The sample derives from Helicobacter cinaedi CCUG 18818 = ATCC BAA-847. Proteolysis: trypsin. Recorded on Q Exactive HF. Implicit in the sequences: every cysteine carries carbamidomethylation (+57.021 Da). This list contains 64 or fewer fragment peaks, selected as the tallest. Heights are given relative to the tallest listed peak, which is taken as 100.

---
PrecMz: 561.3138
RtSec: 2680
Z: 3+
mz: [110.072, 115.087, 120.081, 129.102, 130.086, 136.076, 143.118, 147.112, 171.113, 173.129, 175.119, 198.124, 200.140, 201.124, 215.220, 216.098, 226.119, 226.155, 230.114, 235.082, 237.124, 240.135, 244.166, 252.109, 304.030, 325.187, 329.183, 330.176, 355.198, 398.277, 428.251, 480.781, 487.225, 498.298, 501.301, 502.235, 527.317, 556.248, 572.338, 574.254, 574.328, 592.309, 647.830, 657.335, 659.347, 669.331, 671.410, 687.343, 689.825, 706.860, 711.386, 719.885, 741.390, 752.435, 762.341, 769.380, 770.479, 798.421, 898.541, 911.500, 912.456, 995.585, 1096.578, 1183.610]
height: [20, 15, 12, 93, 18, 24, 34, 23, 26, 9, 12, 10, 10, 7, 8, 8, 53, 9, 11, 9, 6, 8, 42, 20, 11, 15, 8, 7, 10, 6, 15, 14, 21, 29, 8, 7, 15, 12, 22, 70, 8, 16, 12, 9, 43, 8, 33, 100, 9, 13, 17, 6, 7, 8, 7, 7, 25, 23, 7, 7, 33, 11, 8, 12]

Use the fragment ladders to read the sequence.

Converting the precursor at m/z 561.3138 (3+) to neutral mass gives 1680.920 Da.

The y ladder begins at 19.018 (water plus a proton) and is read from the C-terminus:
y1 147.112: +128.094 = K
y2 244.166: +97.054 = P
y4 501.301: +257.135 = perhaps A + W, or E + K, or R + T (order unknown)
y5 572.338: +71.037 = A
y6 671.410: +99.072 = V
y7 770.479: +99.069 = V
y8 898.541: +128.062 = Q
y9 995.585: +97.044 = P
Final y -> MH+: 686.34 = a stretch that the mass alone does not identify

From the N-terminus, the b series, with one proton (1.007) as its origin:
b(n) 487.225: +486.218 = a stretch that the mass alone does not identify
b(n) 574.254: +87.029 = S
b(n) 687.343: +113.089 = L/I
b(n) 912.456: +225.113 = perhaps P + Q (order unknown)

Sequence with mass gaps: [486.218]SLPQVVA[257.135]PK. I and L are not distinguished.

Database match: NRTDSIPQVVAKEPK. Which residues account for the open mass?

486.218: NRTD, 486.219 by calculation
257.135: KE, 257.138 by calculation
The whole peptide comes to 1680.916 Da, against 1680.920 measured.

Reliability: very strong
Fragment annotation: 129.10 = y(1)-H2O, 130.09 = y(1)-NH3, 143.12 = internal-VA-CO, 147.11 = y(1), 171.11 = internal-VA, 173.13 = internal-SI-CO, 198.12 = internal-PQ-CO, 200.14 = internal-AK, 201.12 = internal-SI, 226.12 = internal-PQ, 226.16 = y(2)-H2O, 244.17 = y(2), 325.19 = internal-PQV, 329.18 = internal-AKE, 355.20 = y(3)-H2O, 398.28 = internal-VVAK, 428.25 = internal-VAKE, 487.23 = b(4), 498.30 = y(9)++, 501.30 = y(4), 556.25 = b(5)-H2O, 572.34 = y(5), 574.25 = b(5), 659.35 = a(6), 669.33 = b(6)-H2O, 671.41 = y(6), 687.34 = b(6), 719.89 = b(13)++, 770.48 = y(7), 898.54 = y(8), 912.46 = b(8), 995.59 = y(9)